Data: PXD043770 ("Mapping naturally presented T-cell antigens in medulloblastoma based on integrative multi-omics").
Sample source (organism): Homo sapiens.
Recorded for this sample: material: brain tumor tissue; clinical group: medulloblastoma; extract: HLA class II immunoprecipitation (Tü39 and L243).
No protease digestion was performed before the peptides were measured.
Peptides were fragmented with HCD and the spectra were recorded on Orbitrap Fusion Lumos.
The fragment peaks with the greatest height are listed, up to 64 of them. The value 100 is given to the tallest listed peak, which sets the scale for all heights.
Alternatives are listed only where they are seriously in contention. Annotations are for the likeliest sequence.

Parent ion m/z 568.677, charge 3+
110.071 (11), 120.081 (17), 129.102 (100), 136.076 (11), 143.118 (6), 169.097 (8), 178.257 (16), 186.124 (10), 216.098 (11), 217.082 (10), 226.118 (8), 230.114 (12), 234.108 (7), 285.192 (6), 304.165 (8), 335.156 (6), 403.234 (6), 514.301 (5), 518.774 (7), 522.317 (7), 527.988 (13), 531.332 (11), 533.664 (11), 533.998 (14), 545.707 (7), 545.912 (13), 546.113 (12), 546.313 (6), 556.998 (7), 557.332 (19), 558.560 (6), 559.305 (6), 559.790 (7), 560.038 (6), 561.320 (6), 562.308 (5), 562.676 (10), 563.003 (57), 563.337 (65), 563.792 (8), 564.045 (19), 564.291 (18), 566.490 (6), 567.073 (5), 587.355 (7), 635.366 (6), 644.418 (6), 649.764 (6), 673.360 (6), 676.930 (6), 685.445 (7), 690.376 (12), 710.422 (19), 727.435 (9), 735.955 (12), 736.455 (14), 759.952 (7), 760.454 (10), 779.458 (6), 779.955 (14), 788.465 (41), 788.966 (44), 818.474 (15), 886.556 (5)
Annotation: y2 (234.108), y3 (335.156), y6 (690.376), y7 (818.474), y10++ (587.355), y12++ (710.422), y13++ (759.952), y14++ (788.465), b2 (186.124), b3 (285.192), b5 (531.332), b6 (644.418), b8 (886.556), b12++ (685.445), b13++ (735.955), y2-H2O (216.098), y2-NH3 (217.082), y5-NH3 (559.305), y6-NH3 (673.360), y14-H2O++ (779.458), y14-NH3++ (779.955), b2-NH3 (169.097), b5-NH3 (514.301), b12-NH3++ (676.930), b13-NH3++ (727.435), parent-H2O+++ (562.676), parent-NH3+++ (563.003), int GVF (304.165), int GVFV (403.234), imm(F) (120.081), parent-NH3+++ M+1 (563.337), b13++ M+1 (736.455), y13++ M+1 (760.454), y14++ M+1 (788.966)
Candidate: KGVFVLNKKNKLTQS
How sure: 99%
Source protein: Complement C3 (C3, P01024)
Taxon: Homo sapiens
Observed mass: 1703.009 Da
Residues the ladder does not order: F4-V5, N7-K8, N10-L12, Q14-S15